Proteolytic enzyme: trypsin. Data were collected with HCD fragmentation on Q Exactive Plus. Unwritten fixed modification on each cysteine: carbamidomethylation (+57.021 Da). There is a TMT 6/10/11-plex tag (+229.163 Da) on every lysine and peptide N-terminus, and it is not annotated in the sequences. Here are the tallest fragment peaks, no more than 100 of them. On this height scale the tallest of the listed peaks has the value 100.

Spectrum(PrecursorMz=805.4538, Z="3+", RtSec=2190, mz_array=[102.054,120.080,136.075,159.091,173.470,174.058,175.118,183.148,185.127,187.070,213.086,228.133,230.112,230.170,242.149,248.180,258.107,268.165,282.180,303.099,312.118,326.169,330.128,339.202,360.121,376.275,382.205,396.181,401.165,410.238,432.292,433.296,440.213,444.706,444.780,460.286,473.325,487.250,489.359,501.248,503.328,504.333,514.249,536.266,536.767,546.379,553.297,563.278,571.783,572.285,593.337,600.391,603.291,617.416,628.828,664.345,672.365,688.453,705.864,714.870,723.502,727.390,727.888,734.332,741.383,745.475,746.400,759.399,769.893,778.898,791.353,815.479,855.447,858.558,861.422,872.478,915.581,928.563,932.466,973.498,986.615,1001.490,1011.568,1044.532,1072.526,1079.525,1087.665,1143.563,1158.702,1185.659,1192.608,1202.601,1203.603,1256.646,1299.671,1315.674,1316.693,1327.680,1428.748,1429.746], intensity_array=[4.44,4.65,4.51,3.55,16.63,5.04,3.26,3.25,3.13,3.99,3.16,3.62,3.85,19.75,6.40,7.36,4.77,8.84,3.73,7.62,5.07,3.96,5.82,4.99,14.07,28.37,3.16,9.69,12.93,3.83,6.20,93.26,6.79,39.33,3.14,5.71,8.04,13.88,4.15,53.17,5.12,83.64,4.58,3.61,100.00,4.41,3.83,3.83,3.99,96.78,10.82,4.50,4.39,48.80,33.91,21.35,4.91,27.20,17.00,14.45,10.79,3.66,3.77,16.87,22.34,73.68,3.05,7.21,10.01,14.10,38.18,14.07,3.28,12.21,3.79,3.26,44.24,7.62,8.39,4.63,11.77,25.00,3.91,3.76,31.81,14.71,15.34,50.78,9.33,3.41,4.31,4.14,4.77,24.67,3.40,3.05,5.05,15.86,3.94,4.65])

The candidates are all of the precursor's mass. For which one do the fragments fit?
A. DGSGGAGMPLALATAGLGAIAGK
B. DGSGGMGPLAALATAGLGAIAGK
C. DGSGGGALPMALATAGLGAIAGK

The answer is DGSGGMGPLAALATAGLGAIAGK, option B. The number of matched b and y ions is 17 for A, 19 for B and 17 for C.

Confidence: 99%
Explained peaks: 185.127 (LA internal) | 228.133 (GLG internal) | 230.112 (TAG internal) | 230.170 (tag ion) | 242.149 (AGL internal) | 268.165 (GPL internal) | 282.180 (PLA internal) | 339.202 (GPLA internal) | 376.275 (y1) | 433.296 (y2) | 504.333 (y3) | 600.391 (y4-NH3) | 603.291 (b5) | 617.416 (y4) | 688.453 (y5) | 734.332 (b6) | 745.475 (y6) | 791.353 (b7) | 858.558 (y7) | 915.581 (y8) | 973.498 (a9) | 986.615 (y9) | 1001.490 (b9) | 1044.532 (a10) | 1072.526 (b10) | 1087.665 (y10) | 1143.563 (b11) | 1158.702 (y11) | 1256.646 (b12) | 1327.680 (b13)